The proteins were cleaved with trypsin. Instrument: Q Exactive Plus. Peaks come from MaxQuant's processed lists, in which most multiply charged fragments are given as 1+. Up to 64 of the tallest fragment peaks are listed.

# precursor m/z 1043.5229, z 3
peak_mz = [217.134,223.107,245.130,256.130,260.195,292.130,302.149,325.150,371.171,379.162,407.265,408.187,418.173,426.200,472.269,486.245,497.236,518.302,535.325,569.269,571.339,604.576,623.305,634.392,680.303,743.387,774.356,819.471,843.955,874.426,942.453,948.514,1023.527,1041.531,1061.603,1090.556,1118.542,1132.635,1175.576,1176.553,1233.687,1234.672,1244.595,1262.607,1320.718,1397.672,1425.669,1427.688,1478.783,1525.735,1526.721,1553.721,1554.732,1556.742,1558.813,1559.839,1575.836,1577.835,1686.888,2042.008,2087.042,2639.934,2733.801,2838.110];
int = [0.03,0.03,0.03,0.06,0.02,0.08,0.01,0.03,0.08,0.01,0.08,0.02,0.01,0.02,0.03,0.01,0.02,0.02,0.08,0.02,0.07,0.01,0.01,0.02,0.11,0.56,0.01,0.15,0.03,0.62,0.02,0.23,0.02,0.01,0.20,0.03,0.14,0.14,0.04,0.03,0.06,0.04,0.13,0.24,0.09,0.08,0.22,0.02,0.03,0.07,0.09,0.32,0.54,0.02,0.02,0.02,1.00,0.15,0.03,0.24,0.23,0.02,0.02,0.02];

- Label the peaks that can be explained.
  y2 260.195 | y3 407.265 | y4 535.325 | y5 634.392 | y7 819.471 | y8 948.514 | y9 1061.603 | y10 1132.635 | y11 1233.687 | y12 1320.718 | y14 1478.783 | y15 1575.836 | b4 472.269 | b5 571.339 | b7 743.387 | b8 874.426 | b9^2 486.245 | b10 1118.542 | b11 1175.576 | b12 1262.607 | b13 1425.669 | b14 1553.721 | y4-17 518.302 | y15-17 1558.813 | b12-18 1244.595 | a10 1090.556 | a13 1397.672 | a14 1525.735 | int(MI) 245.130 | int(PGT) 256.130 | int(YQ) 292.130 | int(PFG) 302.149 | int(SYQ) 379.162 | int(PFGSYQ) 680.303 | b14 isotope 1554.732

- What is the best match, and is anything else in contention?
  - RAMIVGDMPFGSYQPGTSTAIENAVQFIK | 99%

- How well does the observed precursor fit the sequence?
  Theoretical m/z 1043.5230; mass error -0.1 ppm.

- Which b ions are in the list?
  b4, b5, b7, b8, b9, b10, b11, b12, b13 and b14.